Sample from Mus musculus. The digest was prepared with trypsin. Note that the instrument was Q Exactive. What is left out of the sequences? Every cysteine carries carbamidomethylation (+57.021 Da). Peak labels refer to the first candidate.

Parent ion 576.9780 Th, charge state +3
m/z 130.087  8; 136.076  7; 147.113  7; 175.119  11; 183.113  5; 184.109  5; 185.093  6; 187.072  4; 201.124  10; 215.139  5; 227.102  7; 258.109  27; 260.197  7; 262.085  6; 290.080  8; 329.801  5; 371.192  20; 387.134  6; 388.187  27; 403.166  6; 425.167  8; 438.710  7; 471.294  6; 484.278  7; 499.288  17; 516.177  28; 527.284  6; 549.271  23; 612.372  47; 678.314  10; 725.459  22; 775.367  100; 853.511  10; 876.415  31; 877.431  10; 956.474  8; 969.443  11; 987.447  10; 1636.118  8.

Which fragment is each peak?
{"y(1)-NH3": 130.087, "y(1)": 147.113, "internal-GE": 187.072, "internal-PE": 227.102, "internal-GEA": 258.109, "y(2)": 260.197, "internal-EC-CO": 262.085, "internal-EC": 290.080, "internal-GEAL": 371.192, "internal-PEC": 387.134, "y(6) 2+": 388.187, "internal-CEI": 403.166, "y(7) 2+": 438.710, "a(5)": 471.294, "b(5)": 499.288, "internal-PECE": 516.177, "y(4)": 549.271, "b(6)": 612.372, "y(5)": 678.314, "b(7)": 725.459, "y(6)": 775.367, "b(8)": 853.511, "y(7)": 876.415, "y(8)-NH3": 987.447}

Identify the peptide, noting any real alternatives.
LKGEALLQTPECEIK
Reliability: secure